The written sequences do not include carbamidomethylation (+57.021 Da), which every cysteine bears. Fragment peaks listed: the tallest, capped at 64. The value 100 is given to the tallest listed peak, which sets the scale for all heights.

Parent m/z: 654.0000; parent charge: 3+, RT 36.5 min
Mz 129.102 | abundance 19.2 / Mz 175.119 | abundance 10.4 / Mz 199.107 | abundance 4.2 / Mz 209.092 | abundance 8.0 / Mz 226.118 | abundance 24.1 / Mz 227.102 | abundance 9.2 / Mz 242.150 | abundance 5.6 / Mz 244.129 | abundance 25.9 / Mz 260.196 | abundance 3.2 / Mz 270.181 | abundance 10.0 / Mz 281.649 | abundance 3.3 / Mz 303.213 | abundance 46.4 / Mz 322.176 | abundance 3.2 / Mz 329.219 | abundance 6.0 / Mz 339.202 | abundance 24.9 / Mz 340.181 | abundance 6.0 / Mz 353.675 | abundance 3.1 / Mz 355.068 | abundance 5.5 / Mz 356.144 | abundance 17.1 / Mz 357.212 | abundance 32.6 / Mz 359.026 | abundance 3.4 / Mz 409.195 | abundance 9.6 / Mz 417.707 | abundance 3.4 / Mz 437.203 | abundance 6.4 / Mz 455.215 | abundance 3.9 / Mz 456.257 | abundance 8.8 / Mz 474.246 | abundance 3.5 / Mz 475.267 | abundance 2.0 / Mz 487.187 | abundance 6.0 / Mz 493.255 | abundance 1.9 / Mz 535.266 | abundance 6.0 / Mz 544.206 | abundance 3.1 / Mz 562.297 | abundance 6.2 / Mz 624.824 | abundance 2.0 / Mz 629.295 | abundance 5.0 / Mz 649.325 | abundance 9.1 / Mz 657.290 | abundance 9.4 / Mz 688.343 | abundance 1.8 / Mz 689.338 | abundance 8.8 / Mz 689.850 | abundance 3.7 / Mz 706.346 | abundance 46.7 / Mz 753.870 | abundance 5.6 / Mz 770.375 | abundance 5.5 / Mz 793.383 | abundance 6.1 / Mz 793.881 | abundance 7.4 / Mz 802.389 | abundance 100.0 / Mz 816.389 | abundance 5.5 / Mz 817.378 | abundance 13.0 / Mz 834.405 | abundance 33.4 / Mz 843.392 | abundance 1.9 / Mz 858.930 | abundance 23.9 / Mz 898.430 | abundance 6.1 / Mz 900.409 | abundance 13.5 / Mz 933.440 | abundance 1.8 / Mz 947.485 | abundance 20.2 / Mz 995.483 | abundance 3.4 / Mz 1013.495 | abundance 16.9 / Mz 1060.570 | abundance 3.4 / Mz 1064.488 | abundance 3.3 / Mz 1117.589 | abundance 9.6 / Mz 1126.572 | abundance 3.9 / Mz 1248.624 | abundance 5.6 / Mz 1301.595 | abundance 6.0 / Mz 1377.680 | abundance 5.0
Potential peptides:
- DKLPEEMGLLQGSSGDKR, very strong
PTMs: none
Formula: C81H138N24O30S
Theoretical neutral mass: 1958.9731 Da
Source protein: Cell surface glycoprotein MUC18 (MCAM, P43121)
Taxon: Homo sapiens
Neutral mass: 1958.978 Da
Ion assignments: y1 = 175.119; y2 = 303.213; y4 = 475.267; y5 = 562.297; y5^2 = 281.649; y6 = 649.325; y7 = 706.346; y7^2 = 353.675; y8 = 834.405; y8^2 = 417.707; y9 = 947.485; y9^2 = 474.246; y10 = 1060.570; y11 = 1117.589; y12 = 1248.624; y12^2 = 624.824; y13 = 1377.680; y13^2 = 689.338; y14^2 = 753.870; y15^2 = 802.389; y16^2 = 858.930; b2 = 244.129; b3 = 357.212; b7 = 843.392; b8 = 900.409; b9 = 1013.495; b10 = 1126.572; y7-18 = 688.343; y8-18 = 816.389; y8-17 = 817.378; y8-17^2 = 409.195; y15-18^2 = 793.383; y15-17^2 = 793.881; b2-18 = 226.118; b2-17 = 227.102; b3-18 = 339.202; b3-17 = 340.181; b9-18 = 995.483; a3 = 329.219; int LQ = 242.150; int PEE = 356.144; int PEEM = 487.187; int PEEMG = 544.206; int PEEMGL = 657.290

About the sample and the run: Source organism: Homo sapiens. MS2 fragmentation method: HCD.